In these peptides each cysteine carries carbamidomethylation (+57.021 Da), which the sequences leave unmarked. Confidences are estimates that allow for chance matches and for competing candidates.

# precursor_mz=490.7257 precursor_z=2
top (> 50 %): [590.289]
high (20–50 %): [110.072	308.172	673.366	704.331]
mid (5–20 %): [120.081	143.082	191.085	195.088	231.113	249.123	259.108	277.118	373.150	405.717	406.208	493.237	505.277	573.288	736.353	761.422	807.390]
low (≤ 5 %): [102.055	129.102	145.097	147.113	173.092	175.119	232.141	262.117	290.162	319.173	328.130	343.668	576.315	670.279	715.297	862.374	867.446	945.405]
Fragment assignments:
| m/z | ion |
|---|---|
| 175.119 | y1+ +R |
| 232.141 | y2+ +G |
| 319.173 | y3+ +S |
| 406.208 | y4+ +S |
| 493.237 | y5+ +S |
| 590.289 | y6+ +P |
| 704.331 | y7+ +N |
| 277.118 | b2+ +EF |
| 343.668 | y7-H2O++ |
| 259.108 | b2-H2O+ |
| 373.150 | b3-H2O+ |
| 102.055 | a1+ |
| 249.123 | a2+ |
| 262.117 | FN internal |
| 120.081 | Imm-F |
ID: EFNPSSSGR (confidence 99%)
Modifications: none
Elemental formula: C40H61N13O16
Theoretical neutral mass: 979.4359 Da
Error: +0.9 ppm
Share of listed intensity explained: 50%
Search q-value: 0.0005
Protein match: Syntabulin (SYBU, Q9NX95)
Position in protein: 56-64

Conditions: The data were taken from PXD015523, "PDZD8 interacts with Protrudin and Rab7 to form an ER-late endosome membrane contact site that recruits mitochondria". The biological material was derived from Homo sapiens. Conditions of this sample: strain: HCT116; material: cells; treatment: DSP crosslinking; extract: immunoprecipitation, on-bead tryptic digest. The protease here was trypsin. Spectra were acquired on Q Exactive Plus. The software merged each recognised isotope cluster into one peak at charge 1.